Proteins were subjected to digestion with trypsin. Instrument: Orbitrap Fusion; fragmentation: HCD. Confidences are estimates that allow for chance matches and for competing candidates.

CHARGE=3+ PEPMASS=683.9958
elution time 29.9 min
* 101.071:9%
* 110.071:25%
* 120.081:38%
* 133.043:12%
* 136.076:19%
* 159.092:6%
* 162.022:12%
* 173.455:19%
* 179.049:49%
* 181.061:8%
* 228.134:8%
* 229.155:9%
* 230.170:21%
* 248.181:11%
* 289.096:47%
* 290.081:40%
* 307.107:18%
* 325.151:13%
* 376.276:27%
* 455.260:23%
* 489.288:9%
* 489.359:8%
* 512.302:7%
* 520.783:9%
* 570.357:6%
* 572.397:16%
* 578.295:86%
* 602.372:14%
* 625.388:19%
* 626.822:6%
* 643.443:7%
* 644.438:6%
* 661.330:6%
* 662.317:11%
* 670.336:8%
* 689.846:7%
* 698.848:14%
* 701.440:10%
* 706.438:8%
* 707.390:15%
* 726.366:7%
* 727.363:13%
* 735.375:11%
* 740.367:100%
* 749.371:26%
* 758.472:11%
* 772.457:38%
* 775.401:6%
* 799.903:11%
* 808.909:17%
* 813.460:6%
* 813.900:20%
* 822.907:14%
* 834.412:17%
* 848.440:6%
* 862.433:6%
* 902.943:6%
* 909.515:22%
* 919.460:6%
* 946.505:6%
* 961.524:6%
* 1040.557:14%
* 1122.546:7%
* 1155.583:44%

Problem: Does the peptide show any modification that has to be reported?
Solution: Modified: yes (a TMT 6/10/11-plex tag on the N-terminus and carbamidomethylation on C16).

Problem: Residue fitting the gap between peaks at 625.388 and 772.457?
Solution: Here the gap is 147.069, a match for phenylalanine (F) with its residue mass of 147.068.

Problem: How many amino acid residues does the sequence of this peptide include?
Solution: Length: 16 residues.

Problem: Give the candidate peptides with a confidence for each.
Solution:
  [+229.1629]-GPQLFHMDPSGTFVQC[+57.0215] | almost certain

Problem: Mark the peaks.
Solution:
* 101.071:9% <imm(Q)>
* 110.071:25% <imm(H)>
* 120.081:38% <imm(F)>
* 133.043:12% <imm(C(cam))>
* 136.076:19% <?>
* 159.092:6% <?>
* 162.022:12% <?>
* 173.455:19% <?>
* 179.049:49% <y1>
* 181.061:8% <?>
* 228.134:8% <internal-VQ>
* 229.155:9% <?>
* 230.170:21% <tag ion>
* 248.181:11% <?>
* 289.096:47% <y2-H2O>
* 290.081:40% <y2-NH3>
* 307.107:18% <y2>
* 325.151:13% <?>
* 376.276:27% <?>
* 455.260:23% <b6^2>
* 489.288:9% <?>
* 489.359:8% <?>
* 512.302:7% <b3>
* 520.783:9% <b7^2>
* 570.357:6% <?>
* 572.397:16% <?>
* 578.295:86% <b8^2>
* 602.372:14% <?>
* 625.388:19% <b4>
* 626.822:6% <b9^2>
* 643.443:7% <?>
* 644.438:6% <?>
* 661.330:6% <b10-H2O^2>
* 662.317:11% <?>
* 670.336:8% <b10^2>
* 689.846:7% <b11-H2O^2>
* 698.848:14% <b11^2>
* 701.440:10% <?>
* 706.438:8% <?>
* 707.390:15% <?>
* 726.366:7% <?>
* 727.363:13% <?>
* 735.375:11% <?>
* 740.367:100% <b12-H2O^2>
* 749.371:26% <b12^2>
* 758.472:11% <?>
* 772.457:38% <b5>
* 775.401:6% <?>
* 799.903:11% <?>
* 808.909:17% <?>
* 813.460:6% <?>
* 813.900:20% <b13-H2O^2>
* 822.907:14% <b13^2>
* 834.412:17% <?>
* 848.440:6% <?>
* 862.433:6% <?>
* 902.943:6% <?>
* 909.515:22% <b6>
* 919.460:6% <?>
* 946.505:6% <?>
* 961.524:6% <?>
* 1040.557:14% <b7>
* 1122.546:7% <?>
* 1155.583:44% <b8>

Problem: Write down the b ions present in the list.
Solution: b3, b4, b5, b6, b7, b8, b9, b10, b11, b12 and b13.